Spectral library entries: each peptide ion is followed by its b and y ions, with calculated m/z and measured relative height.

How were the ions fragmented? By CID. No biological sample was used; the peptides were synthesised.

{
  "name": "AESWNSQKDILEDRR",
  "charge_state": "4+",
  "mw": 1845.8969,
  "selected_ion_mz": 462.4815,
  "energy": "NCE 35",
  "peakList": [[166.114, 10, "y2(2+)"], [201.087, 40, "b2"], [223.627, 20, "y3(2+)"], [401.233, 20, "y6(2+)"], [520.602, 40, "y12(3+)"], [549.613, 999, "y13(3+)"], [586.823, 90, "y9(2+)"], [592.627, 60, "y14(3+)"]]
}

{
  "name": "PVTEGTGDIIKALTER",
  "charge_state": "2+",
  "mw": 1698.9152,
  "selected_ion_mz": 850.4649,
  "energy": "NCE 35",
  "peakList": [[298.176, 32, "b3"], [304.162, 32, "y2"], [405.209, 74, "y3"], [427.219, 64, "b4"], [472.300, 32, "y8(2+)"], [484.240, 42, "b5"], [518.293, 149, "y4"], [529.814, 42, "y9(2+)"], [556.303, 32, "b11(2+)"], [558.325, 42, "y10(2+)"], [585.288, 32, "b6"], [589.330, 298, "y5"], [591.822, 21, "b12(2+)"], [608.848, 32, "y11(2+)"], [637.359, 85, "y12(2+)"], [642.309, 32, "b7"], [648.364, 32, "b13(2+)"], [698.888, 32, "b14(2+)"], [701.880, 149, "y13(2+)"], [717.425, 340, "y6"], [752.404, 999, "y14(2+)"], [757.336, 276, "b8"], [763.409, 53, "b15(2+)"], [801.938, 181, "y15(2+)"], [830.509, 255, "y7"], [870.420, 85, "b9"], [943.594, 319, "y8"], [983.504, 117, "b10"], [1058.620, 128, "y9"], [1111.599, 74, "b11"], [1115.642, 383, "y10"], [1182.636, 106, "b12"], [1216.690, 138, "y11"], [1273.711, 393, "y12"], [1295.721, 128, "b13"], [1396.768, 21, "b14"], [1402.754, 117, "y13"], [1503.801, 128, "y14"], [1525.811, 106, "b15"]]
}

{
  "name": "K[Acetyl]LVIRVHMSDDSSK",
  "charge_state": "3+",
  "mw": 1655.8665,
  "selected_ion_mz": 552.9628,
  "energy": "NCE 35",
  "peakList": [[234.145, 30, "y2"], [284.197, 130, "b2"], [321.177, 190, "y3"], [326.729, 50, "b5(2+)"], [376.263, 40, "b6(2+)"], [383.265, 160, "b3"], [385.155, 20, "y7(2+)"], [436.204, 140, "y4"], [444.793, 270, "b7(2+)"], [453.685, 60, "y8(2+)"], [496.349, 20, "b4"], [503.219, 50, "y9(2+)"], [510.313, 190, "b8(2+)"], [581.269, 120, "y10(2+)"], [611.342, 200, "b10(2+)"], [638.263, 609, "y6"], [652.450, 20, "b5"], [668.856, 529, "b11(2+)"], [687.346, 999, "y12(2+)"], [712.372, 60, "b12(2+)"], [743.888, 280, "y13(2+)"], [751.519, 100, "b6"], [755.888, 80, "b13(2+)"], [769.303, 230, "y7"], [888.578, 60, "b7"], [906.362, 30, "y8"], [1005.431, 10, "y9"]]
}

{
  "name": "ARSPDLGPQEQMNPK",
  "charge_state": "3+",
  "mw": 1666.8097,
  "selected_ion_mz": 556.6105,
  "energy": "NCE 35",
  "peakList": [[228.146, 20, "b2"], [244.166, 250, "y2"], [245.128, 30, "y4(2+)"], [309.157, 20, "y5(2+)"], [315.178, 20, "b3"], [320.674, 30, "b6(2+)"], [349.185, 90, "b7(2+)"], [358.208, 290, "y3"], [373.679, 40, "y6(2+)"], [397.711, 80, "b8(2+)"], [412.230, 20, "b4"], [437.708, 20, "y7(2+)"], [461.741, 420, "b9(2+)"], [486.234, 939, "y8(2+)"], [489.249, 290, "y4"], [514.745, 460, "y9(2+)"], [526.262, 420, "b10(2+)"], [527.257, 210, "b5"], [571.287, 120, "y10(2+)"], [590.291, 380, "b11(2+)"], [617.308, 310, "y5"], [640.341, 360, "b6"], [655.812, 539, "b12(2+)"], [677.327, 20, "y12(2+)"], [697.363, 809, "b7"], [712.833, 999, "b13(2+)"], [720.843, 40, "y13(2+)"], [746.350, 330, "y6"], [761.359, 60, "b14(2+)"], [874.409, 60, "y7"], [922.474, 50, "b9"], [971.461, 60, "y8"], [1028.483, 20, "y9"], [1051.517, 10, "b10"]]
}